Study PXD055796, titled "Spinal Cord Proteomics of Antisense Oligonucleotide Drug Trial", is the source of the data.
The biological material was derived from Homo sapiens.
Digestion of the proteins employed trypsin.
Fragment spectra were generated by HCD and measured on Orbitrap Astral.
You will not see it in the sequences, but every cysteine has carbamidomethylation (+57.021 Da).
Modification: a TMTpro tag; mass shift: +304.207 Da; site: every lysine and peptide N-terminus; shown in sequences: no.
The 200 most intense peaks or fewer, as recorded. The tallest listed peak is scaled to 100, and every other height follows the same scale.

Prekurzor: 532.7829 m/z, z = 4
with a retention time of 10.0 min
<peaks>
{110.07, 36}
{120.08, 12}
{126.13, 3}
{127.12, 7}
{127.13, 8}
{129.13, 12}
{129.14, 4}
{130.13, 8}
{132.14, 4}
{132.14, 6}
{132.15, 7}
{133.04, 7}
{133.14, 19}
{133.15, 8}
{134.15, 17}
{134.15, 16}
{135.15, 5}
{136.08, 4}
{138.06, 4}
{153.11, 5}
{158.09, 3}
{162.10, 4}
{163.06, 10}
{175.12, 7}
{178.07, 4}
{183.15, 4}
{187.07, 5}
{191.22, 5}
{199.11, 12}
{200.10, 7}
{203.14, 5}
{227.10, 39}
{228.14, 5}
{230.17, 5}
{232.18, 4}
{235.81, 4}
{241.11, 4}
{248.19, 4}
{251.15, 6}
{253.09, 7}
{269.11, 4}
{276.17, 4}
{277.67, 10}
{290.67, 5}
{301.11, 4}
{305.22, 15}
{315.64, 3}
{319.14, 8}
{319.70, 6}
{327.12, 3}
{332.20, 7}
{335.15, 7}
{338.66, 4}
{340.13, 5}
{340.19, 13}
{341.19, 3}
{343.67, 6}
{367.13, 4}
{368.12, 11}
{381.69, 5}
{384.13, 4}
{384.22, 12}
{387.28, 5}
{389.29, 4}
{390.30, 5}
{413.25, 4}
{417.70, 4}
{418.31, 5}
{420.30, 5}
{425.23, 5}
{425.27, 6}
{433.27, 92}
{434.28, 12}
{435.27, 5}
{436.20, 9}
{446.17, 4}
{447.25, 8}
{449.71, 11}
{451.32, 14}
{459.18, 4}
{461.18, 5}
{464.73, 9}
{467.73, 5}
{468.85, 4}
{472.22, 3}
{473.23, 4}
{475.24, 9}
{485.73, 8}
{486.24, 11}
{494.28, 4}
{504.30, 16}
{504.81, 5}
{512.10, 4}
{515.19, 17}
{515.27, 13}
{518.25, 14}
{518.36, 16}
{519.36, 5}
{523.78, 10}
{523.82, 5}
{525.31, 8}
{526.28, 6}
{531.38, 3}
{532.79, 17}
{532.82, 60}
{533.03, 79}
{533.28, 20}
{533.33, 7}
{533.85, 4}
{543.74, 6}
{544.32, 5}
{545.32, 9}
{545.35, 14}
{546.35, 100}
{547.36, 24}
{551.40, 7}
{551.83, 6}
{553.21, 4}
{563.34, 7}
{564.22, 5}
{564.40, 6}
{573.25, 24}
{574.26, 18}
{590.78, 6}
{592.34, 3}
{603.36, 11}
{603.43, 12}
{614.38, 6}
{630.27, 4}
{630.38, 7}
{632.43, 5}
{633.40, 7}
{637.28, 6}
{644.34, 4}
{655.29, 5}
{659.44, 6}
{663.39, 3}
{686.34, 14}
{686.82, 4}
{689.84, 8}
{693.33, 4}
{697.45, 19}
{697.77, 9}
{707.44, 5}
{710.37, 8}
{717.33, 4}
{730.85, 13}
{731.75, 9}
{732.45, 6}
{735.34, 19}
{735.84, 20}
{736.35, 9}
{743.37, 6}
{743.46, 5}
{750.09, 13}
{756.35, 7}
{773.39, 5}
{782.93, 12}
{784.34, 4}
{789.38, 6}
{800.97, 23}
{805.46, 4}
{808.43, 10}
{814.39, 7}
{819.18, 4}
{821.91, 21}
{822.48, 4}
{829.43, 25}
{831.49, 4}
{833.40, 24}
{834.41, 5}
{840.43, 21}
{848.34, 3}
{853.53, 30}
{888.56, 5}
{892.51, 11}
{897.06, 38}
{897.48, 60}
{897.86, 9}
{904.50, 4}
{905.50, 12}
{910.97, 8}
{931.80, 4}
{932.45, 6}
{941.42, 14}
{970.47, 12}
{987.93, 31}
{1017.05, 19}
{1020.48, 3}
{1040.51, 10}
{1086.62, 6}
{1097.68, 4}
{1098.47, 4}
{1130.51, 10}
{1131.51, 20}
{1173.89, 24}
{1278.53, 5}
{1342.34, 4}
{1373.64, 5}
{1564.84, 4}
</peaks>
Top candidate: QLLPEICHFLHTCR 0.99
Chemical formula: C88[13C]7H151N25[15N]2O24S2
Calculated mass: 2127.1042 Da
Intensity explained: 36%
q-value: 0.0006
Protein: Neurofibromin (NF1, P21359)
Position in protein: 112-125
Organism: Homo sapiens
Neutral mass: 2127.102 Da
Order not shown by the fragments: E5-I6
Interpreted peaks: y1 (175.12); y2 (335.15); y3 (436.20); y4 (573.25); y5 (686.34); y5^2 (343.67); y6 (833.40); y7 (970.47); y7^2 (485.73); y8 (1130.51); y10^2 (686.82); y11^2 (735.34); b1 (433.27); b2 (546.35); b3 (659.44); b12^2 (897.48); y1-17 (158.09); a2 (518.36); p^4 (532.79); internal LPE (340.19); internal PEICH (637.28); internal PEICHF (784.34); H immonium (110.07); F immonium (120.08); C(cam) immonium (133.04); intact tag (305.22); tag reporter (126.13); tag reporter (127.12); tag reporter (127.13); tag reporter (129.13); tag reporter (129.14); tag reporter (130.13); tag reporter (132.14); tag reporter (132.14); tag reporter (132.15); tag reporter (133.14); tag reporter (133.15); tag reporter (134.15); tag reporter (134.15); tag reporter (135.15); internal LPE isotope (341.19); b1 isotope (434.28); a2 isotope (519.36); b2 isotope (547.36); y4 isotope (574.26); y11^2 isotope (735.84); y6 isotope (834.41)